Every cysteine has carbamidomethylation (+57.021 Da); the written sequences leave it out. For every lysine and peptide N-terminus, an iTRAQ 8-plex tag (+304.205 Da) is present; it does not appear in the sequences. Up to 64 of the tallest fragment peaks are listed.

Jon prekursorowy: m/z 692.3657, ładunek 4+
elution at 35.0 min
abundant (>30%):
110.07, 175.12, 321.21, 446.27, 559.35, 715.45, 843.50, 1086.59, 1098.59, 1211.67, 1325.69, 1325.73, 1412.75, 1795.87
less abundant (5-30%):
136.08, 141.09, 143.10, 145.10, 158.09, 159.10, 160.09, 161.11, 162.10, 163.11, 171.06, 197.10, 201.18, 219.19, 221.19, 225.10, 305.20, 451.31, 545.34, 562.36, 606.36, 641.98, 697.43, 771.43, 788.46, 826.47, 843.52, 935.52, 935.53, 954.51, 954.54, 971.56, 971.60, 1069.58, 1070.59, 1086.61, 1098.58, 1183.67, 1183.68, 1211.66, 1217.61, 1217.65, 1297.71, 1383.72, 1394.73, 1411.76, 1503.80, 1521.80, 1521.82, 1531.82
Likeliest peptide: TRPEFYLNSHMDQQGVISAIR
Est. probability: 0.99
Chemical formula: C114[13C]7H192N35[15N]O36S
Calculated mass: 2765.4226 Da
Precursor error: +4.0 ppm
Explained intensity: 67%
Cleavages seen: 15 of 20
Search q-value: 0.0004
Protein's organism: Mus musculus
Order taken from the database: T1-R2, P3-E4, G15-V16, S18-I20
Annotated peaks: 110.07: imm H; 136.08: imm Y; 158.09: y1-NH3; 175.12: y1; 197.10: internal SH-CO; 225.10: internal SH; 321.21: b3-H2O++; 446.27: y4; 545.34: b2-NH3; 559.35: y5; 562.36: b2; 641.98: b13+++; 697.43: y7-H2O; 715.45: y7; 771.43: b4-NH3; 788.46: b4; 826.47: y8-NH3; 843.50: y8; 935.53: b5; 954.54: y9-NH3; 971.56: y9; 1069.58: y10-NH3; 1070.59: a6; 1086.59: y10; 1098.59: b6; 1183.67: a7; 1211.67: b7; 1217.65: y11; 1297.71: a8; 1325.73: b8; 1383.72: precursor++; 1394.73: b9-H2O; 1412.75: b9; 1531.82: b10-H2O; 1795.87: b12

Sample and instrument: The sample comes from Mus musculus. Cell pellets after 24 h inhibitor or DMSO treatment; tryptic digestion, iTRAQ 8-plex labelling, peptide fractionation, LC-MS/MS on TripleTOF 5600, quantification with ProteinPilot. The sample: material: cultured fibroblast cells; time: 24 h treatment; medium: DMEM with 10% fetal bovine serum; mixed in run: normal NIH-3T3 and Ras-transformed NIH-3T3 cells treated with vehicle (DMSO), geldanamycin, PU-H71 or pochoxime A. Cleaved with trypsin. Which instrument? TripleTOF 5600.